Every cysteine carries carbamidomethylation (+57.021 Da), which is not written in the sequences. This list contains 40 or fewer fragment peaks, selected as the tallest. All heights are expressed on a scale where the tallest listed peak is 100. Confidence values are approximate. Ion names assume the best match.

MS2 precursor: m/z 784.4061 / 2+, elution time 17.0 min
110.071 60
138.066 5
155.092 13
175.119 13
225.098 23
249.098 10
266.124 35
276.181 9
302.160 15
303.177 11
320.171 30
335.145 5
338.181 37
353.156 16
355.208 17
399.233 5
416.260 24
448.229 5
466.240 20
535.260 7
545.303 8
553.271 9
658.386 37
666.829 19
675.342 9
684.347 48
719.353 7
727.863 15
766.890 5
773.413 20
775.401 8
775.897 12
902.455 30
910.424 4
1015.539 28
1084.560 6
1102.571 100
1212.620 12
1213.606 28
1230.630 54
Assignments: 175.119 y(1)+ | 303.177 y(3)+ | 416.260 y(4)+ | 545.303 y(5)+ | 658.386 y(6)+ | 773.413 y(7)+ | 902.455 y(8)+ | 1015.539 y(9)+ | 1102.571 y(10)+ | 1230.630 y(11)+ | 684.347 y(12)++ | 727.863 y(13)++ | 338.181 b(3)+ | 466.240 b(4)+ | 553.271 b(5)+ | 910.424 b(8)+ | 399.233 y(4)-NH3+ | 1084.560 y(10)-H2O+ | 1212.620 y(11)-H2O+ | 1213.606 y(11)-NH3+ | 675.342 y(12)-H2O++ | 719.353 y(13)-NH3++ | 320.171 b(3)-H2O+ | 448.229 b(4)-H2O+ | 535.260 b(5)-H2O+ | 775.401 p-H2O++ | 775.897 p-NH3++ | 225.098 SH internal | 266.124 HQ internal | 335.145 SHQ-H2O internal | 353.156 SHQ internal | 110.071 imm H
Putative peptide: LSHQSLEDLELGAR - 99%
Mods: none; Molecular formula: C66H110N20O24; Mass error: -1.6 ppm; Intensity explained: 89%; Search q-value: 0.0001; Source protein: Cysteine--tRNA ligase (cysS, A3DH43); Taxon: Acetivibrio thermocellus; Precursor neutral mass: 1566.798 Da

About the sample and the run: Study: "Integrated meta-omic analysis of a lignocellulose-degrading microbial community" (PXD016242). Conditions of this sample: organism: SEM1b microbial consortium (Ruminiclostridium thermocellum, Coprothermobacter proteolyticus, Methanothermobacter thermautotrophicus and others); material: cells from culture; medium: spruce cellulose medium; time: 18 h. The digestion used trypsin. Acquisition: HCD on Q Exactive.